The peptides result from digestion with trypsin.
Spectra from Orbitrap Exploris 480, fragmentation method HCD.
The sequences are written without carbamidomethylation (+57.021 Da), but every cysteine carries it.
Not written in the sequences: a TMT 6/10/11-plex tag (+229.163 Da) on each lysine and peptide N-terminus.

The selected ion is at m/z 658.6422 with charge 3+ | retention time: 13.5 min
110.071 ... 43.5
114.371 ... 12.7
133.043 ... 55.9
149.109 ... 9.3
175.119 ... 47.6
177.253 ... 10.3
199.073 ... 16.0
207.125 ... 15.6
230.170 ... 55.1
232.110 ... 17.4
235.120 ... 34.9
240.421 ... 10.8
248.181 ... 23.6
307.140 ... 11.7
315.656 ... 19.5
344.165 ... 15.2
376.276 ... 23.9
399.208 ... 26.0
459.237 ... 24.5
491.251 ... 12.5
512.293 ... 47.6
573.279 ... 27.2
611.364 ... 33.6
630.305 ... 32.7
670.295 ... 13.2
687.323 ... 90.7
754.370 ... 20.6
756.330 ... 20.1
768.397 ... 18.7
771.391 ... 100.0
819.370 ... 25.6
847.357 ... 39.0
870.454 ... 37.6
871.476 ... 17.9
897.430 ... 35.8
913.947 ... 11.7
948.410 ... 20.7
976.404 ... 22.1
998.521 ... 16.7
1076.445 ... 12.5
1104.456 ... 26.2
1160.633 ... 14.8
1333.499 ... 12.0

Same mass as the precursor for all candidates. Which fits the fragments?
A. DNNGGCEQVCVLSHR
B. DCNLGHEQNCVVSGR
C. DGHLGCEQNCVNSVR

Option A.

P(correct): 99%
Assigned peaks: {"y_6": 771.391, "b_5": 687.323, "imm C(cam)": 133.043, "intact tag": 230.170, "y_1": 175.119, "y_4": 512.293, "imm H": 110.071, "b_6": 847.357, "y_7": 870.454, "y_5": 611.364, "b_4": 630.305, "b_3": 573.279, "b_8": 1104.456, "y_3": 399.208, "b_2": 459.237, "b_7": 976.404, "y_6-NH3": 754.370, "y_8": 998.521, "b_5-NH3": 670.295, "y_8-NH3++": 491.251}